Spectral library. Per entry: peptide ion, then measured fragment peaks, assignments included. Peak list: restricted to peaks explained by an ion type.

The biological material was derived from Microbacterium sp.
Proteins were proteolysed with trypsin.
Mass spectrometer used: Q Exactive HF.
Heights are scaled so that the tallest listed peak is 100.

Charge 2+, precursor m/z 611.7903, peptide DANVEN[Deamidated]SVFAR
87.056 64 N immonium
88.040 14 a_1
102.055 13 E immonium
112.087 10 R-NH3 immonium
120.081 95 F immonium
159.077 55 a_2
175.120 39 y_1
187.072 46 b_2
246.156 12 y_2
301.115 56 b_3
393.230 14 y_3
694.353 37 y_6
823.398 100 y_7
922.470 42 y_8
Posterior probability: 0.99

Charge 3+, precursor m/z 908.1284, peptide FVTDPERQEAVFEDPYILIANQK
219.149 100 a_2
233.128 33 PY-CO internal
247.144 50 b_2
249.123 9 FE-CO internal
258.144 13 y_2-NH3
261.123 37 PY internal
275.171 10 y_2
277.120 19 FE internal
372.188 10 y_3-NH3
374.206 18 PYI internal
389.214 37 y_3
392.144 29 FED internal
460.250 55 y_4
463.218 10 b_4
487.289 14 PYIL internal
573.336 38 y_5
686.420 50 y_6
711.342 14 PERQEA internal
799.503 28 y_7
962.574 14 y_8
1059.617 73 y_9
1102.524 14 b_9
1173.556 42 b_10
1244.628 11 a_11
1272.620 50 b_11
1303.680 14 y_11
1419.689 10 b_12
1450.747 11 y_12
1451.753 12 y_12 isotope
1548.726 12 b_13
1663.764 28 b_14
Posterior probability: 0.99

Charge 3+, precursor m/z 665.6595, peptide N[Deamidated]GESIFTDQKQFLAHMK
145.061 96 a_2
147.113 71 y_1
159.076 50 GE-CO internal
173.056 100 b_2
173.128 85 SI-CO internal
187.071 26 GE internal
201.124 65 SI internal
221.129 24 FT-CO internal
249.123 23 FT internal
269.107 27 HM internal
274.103 47 a_3
278.153 56 y_2
302.098 90 b_3
371.121 69 b_4-H2O
389.131 44 b_4
415.213 83 y_3
486.248 76 y_4
746.403 59 y_6
857.439 23 y_7-NH3
874.467 65 y_7
1002.554 43 y_8
1245.651 20 y_10
Posterior probability: 0.98